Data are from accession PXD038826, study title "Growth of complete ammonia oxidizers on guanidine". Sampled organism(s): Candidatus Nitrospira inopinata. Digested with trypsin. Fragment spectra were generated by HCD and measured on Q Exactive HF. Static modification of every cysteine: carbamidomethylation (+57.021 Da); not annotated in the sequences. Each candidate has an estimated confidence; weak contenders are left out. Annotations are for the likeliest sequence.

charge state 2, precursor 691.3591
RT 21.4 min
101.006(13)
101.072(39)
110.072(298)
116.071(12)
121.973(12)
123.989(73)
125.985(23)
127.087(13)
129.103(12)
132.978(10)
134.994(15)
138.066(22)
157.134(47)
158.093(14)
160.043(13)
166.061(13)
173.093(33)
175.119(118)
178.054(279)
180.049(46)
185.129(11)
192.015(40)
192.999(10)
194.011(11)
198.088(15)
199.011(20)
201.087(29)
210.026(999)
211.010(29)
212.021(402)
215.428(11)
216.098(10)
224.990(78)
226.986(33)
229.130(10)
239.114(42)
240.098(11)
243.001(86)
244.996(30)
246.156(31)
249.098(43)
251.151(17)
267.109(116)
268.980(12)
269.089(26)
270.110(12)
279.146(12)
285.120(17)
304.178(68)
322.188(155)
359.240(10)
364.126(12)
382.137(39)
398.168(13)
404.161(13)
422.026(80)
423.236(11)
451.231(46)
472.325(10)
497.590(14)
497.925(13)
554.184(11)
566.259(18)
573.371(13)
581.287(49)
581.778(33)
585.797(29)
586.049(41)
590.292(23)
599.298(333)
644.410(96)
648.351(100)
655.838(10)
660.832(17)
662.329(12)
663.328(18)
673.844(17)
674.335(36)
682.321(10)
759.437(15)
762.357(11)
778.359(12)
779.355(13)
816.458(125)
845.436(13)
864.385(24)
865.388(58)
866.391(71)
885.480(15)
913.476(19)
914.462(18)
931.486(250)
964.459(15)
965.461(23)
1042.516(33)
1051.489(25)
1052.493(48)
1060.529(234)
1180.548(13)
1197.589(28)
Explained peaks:
175.119: y1 +R
246.156: y2 +A
359.240: y3 +L
472.325: y4 +L
573.371: y5 +T
644.410: y6 +A
759.437: y7 +D
816.458: y8 +G
931.486: y9 +N[+0.9840]
1060.529: y10 +E
1197.589: y11 +H
599.298: y11++
655.838: y12++ +I
185.129: b2 +AI
322.188: b3 +H
451.231: b4 +E
566.259: b5 +N[+0.9840]
158.093: y1-NH3
229.130: y2-NH3
913.476: y9-H2O
914.462: y9-NH3
1042.516: y10-H2O
590.292: y11-H2O++
304.178: b3-H2O
157.134: a2
423.236: a4
364.126: internal HEN[+0.9840]-H2O
382.137: internal HEN[+0.9840]
110.072: imm. H
Candidate: AIHEN[+0.9840]GDATLLAR
Assignment confidence: 99%
Runners-up: none found
Formula: C58H96N18O21
Theoretical neutral mass: 1380.6997 Da
Precursor mass error: +2.8 ppm
Matched intensity: 37%
Precursor neutral mass: 1380.704 Da
Order not shown by the fragments: none